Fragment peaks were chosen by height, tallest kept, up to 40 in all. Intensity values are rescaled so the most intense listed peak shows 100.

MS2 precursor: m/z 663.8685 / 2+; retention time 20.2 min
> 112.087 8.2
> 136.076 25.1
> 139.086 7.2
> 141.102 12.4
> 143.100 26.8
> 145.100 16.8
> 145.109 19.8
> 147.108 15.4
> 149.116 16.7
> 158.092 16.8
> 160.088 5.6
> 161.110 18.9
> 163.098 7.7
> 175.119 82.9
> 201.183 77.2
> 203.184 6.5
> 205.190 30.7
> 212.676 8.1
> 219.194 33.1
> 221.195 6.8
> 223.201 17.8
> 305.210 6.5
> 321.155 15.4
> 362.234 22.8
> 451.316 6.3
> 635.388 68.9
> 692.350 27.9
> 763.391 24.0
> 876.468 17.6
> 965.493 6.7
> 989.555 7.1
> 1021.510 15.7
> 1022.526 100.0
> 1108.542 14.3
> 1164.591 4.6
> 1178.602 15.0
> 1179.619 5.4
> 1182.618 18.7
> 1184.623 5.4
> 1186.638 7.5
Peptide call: [+304.2054]-GGSADALLYR - very high
Modified residues: an iTRAQ 8-plex tag on the N-terminus; Elemental formula: C51[13C]7H95N16[15N]O18; Intensity explained: 39%; Backbone bonds with an ion: 6 of 9; Neutral mass: 1325.722 Da; Stretches of unproven order: G2-D5
Labelled peaks:
> 112.087 8.2 imm. R-17
> 136.076 25.1 imm. Y
> 139.086 7.2 unknown
> 141.102 12.4 unknown
> 143.100 26.8 unknown
> 145.100 16.8 unknown
> 145.109 19.8 unknown
> 147.108 15.4 unknown
> 149.116 16.7 unknown
> 158.092 16.8 y1-17
> 160.088 5.6 unknown
> 161.110 18.9 unknown
> 163.098 7.7 unknown
> 175.119 82.9 y1
> 201.183 77.2 unknown
> 203.184 6.5 unknown
> 205.190 30.7 unknown
> 212.676 8.1 unknown
> 219.194 33.1 unknown
> 221.195 6.8 unknown
> 223.201 17.8 unknown
> 305.210 6.5 tag ion
> 321.155 15.4 y2-17
> 362.234 22.8 b1
> 451.316 6.3 unknown
> 635.388 68.9 y5
> 692.350 27.9 b5
> 763.391 24.0 b6
> 876.468 17.6 b7
> 965.493 6.7 y9
> 989.555 7.1 b8
> 1021.510 15.7 unknown
> 1022.526 100.0 unknown
> 1108.542 14.3 unknown
> 1164.591 4.6 unknown
> 1178.602 15.0 unknown
> 1179.619 5.4 unknown
> 1182.618 18.7 unknown
> 1184.623 5.4 unknown
> 1186.638 7.5 unknown

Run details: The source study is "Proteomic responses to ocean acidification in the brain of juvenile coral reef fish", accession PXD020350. Organism of origin: Acanthochromis polyacanthus. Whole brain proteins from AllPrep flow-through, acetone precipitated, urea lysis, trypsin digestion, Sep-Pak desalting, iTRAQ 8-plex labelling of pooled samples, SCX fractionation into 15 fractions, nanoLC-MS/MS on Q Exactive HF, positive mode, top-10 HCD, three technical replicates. Sample details: material: whole brain; time: juvenile, 5 weeks old; extract: protein, tryptic peptides, SCX fractionated; mixed channels: control and elevated CO2 (short-term, long-term, inter-generational) for sensitive and tolerant parental phenotypes. Proteins were proteolysed with trypsin. Acquisition instrument: Q Exactive HF.